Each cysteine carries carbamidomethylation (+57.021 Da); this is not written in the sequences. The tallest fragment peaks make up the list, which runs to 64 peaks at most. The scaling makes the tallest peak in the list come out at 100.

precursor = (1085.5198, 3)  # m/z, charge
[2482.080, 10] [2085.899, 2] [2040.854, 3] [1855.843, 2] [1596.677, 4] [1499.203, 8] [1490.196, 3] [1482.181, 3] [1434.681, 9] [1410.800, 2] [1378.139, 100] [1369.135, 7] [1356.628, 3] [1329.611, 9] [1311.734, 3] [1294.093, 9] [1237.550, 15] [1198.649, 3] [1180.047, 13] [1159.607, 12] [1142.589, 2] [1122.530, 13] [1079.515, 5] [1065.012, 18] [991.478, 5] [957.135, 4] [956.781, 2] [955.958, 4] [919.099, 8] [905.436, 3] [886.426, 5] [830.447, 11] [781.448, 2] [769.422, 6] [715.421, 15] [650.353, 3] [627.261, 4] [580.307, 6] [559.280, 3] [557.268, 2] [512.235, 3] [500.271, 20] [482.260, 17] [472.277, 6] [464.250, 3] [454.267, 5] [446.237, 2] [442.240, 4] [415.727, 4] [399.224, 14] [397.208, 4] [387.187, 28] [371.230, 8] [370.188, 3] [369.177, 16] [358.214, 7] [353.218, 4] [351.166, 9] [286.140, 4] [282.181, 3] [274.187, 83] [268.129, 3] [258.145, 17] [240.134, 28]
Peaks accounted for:
240.134 → b2-H2O+
258.145 → b2+
274.187 → y2+
282.181 → int LPA
353.218 → int KEL-H2O
358.214 → y6++
369.177 → b3-H2O+
371.230 → int KEL
387.187 → b3+
397.208 → int PALD
415.727 → y7++
442.240 → int DLRG
446.237 → y4+
472.277 → a4+
482.260 → b4-H2O+
500.271 → b4+
512.235 → int PALDD
580.307 → y10++
627.261 → int PALDDD
650.353 → b6-H2O+
715.421 → y6+
781.448 → b7+
830.447 → y7+
905.436 → y16++
955.958 → y17++
991.478 → y18++
1065.012 → y19++
1079.515 → parent-H2O+++
1122.530 → y20++
1142.589 → y10-NH3+
1159.607 → y10+
1180.047 → y21++
1237.550 → y22++
1294.093 → y23++
1329.611 → y24++
1369.135 → y25-H2O++
1378.139 → y25++
1434.681 → y26++
1482.181 → b27-H2O++
1490.196 → y27-H2O++
1499.203 → y27++
Candidate: EKELPALDDDFATTASEFDTLDDLRGDVR
Estimated confidence: 0.99
Calculated monoisotopic mass: 3253.5263 Da
Intensity explained: 84%
Backbone bonds with an ion: 17 of 28
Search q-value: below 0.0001
From protein: Trigger factor (tig, Q0RPH4)
Protein positions: 239-267
Organism: Frankia alni

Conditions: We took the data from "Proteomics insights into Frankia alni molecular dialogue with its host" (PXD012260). In terms of species, the sample is from Frankia alni ACN14a. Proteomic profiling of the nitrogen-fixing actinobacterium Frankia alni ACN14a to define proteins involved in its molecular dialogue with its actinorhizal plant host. Proteins briefly run into SDS-PAGE, excised as a single band, trypsin-digested; peptides analysed by nanoLC-MS/MS on a Q Exactive HF. Sample details: strain: ACN14a. The peptides result from digestion with trypsin.